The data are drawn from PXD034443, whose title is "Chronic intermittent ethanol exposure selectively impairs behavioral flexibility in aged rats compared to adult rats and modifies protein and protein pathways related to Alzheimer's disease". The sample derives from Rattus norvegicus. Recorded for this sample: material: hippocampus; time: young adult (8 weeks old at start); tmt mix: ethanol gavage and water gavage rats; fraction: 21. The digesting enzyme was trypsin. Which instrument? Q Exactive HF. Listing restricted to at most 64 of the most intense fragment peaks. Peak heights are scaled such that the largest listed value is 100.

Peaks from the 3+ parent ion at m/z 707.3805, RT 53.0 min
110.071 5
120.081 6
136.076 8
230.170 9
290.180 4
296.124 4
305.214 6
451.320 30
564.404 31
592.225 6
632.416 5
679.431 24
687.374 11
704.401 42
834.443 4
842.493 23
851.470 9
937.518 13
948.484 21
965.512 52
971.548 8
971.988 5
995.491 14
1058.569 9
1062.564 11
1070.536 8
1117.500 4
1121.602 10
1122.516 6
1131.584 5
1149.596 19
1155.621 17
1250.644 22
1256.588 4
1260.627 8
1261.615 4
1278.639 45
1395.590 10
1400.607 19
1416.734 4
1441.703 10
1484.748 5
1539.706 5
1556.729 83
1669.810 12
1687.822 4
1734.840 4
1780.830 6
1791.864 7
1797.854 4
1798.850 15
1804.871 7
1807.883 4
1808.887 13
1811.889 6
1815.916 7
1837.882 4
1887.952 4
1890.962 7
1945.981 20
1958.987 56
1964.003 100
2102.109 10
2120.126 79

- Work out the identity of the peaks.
  imm. F (120.081), imm. Y (136.076), cleaved tag (305.214), y1 (451.320), y2 (564.404), PSEYD internal (592.225), y3 (679.431), b3-NH3 (687.374), b3 (704.401), b4-NH3 (834.443), y4 (842.493), b4 (851.470), a5 (937.518), b5-NH3 (948.484), b5 (965.512), y6 (1058.569), b6 (1062.564), a7 (1121.602), b7-H2O (1131.584), b7 (1149.596), y7 (1155.621), a8 (1250.644), b8-H2O (1260.627), b8-NH3 (1261.615), b8 (1278.639), y9 (1416.734), b9 (1441.703), b10-NH3 (1539.706), b10 (1556.729), b11 (1669.810), prec (2120.126)

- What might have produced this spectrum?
  #1 [TMTpro]-RQDFNPSEYDLK[TMTpro] - almost certain, 99%

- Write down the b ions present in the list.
  b3, b4, b5, b6, b7, b8, b9, b10 and b11.

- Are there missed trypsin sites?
  Cleavage did not occur after R1; the total is 1.

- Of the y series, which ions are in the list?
  y1, y2, y3, y4, y6, y7 and y9.